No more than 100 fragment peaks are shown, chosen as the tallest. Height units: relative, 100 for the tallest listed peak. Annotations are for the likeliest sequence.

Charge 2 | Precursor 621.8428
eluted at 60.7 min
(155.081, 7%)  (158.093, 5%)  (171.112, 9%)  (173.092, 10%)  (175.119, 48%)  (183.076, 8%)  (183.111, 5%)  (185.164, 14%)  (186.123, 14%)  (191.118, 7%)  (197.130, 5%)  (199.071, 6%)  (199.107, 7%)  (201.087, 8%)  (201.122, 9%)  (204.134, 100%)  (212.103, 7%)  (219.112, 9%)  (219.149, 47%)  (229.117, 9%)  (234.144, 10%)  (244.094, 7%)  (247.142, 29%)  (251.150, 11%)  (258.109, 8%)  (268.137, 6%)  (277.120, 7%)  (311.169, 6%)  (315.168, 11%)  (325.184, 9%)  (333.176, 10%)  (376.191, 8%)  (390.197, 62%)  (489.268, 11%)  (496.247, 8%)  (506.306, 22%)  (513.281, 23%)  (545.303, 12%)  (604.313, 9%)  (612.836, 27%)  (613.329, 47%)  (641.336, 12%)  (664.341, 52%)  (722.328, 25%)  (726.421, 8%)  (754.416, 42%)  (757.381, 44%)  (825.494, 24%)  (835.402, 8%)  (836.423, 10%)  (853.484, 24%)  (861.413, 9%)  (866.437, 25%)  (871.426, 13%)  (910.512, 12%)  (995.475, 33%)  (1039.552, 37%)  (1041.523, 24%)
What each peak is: 204.134 is y2 +GK, 333.176 is y3 +E, 390.197 is y4 +G, 489.268 is y5 +V, 513.281 is b4, 641.336 is b5 +Q, 754.416 is b6 +L, 853.484 is b7 +V, 910.512 is b8 +G, 1039.552 is b9 +E, 186.123 is y2-H2O, 315.168 is y3-H2O, 268.137 is b2-NH3, 496.247 is b4-NH3, 726.421 is a6, 825.494 is a7, 612.836 is parent-H2O(2+), 613.329 is parent-NH3(2+), 201.122 is LD-CO internal, 229.117 is LD internal, 244.094 is DQ internal
Peptide call: QRLDQLVGEGK
Confidence: almost certain, 99%
Also possible: none close
Modifications: none
Mass error: -1.4 ppm
Intensity explained: 47%
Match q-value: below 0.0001
Protein match: UvrABC system protein B (uvrB, Q5LVZ9)
Protein positions: 296-306
Taxon: Ruegeria pomeroyi
Observed mass: 1241.671 Da
Probable second peptide in the scan: EAGLNPDQEIR (2+, m/z 621.31): 175.119 is y1, 201.087 is b2, 258.109 is b3, 545.303 is y4, 757.381 is y6, 871.426 is y7

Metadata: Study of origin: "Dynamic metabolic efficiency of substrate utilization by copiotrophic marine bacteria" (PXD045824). Species listed for the study: Alteromonas macleodii and Ruegeria pomeroyi DSS-3. Recorded for this sample: strain: DSS-3; material: cells; medium: acetate. enzyme=trypsin. Instrument of acquisition: Orbitrap Fusion.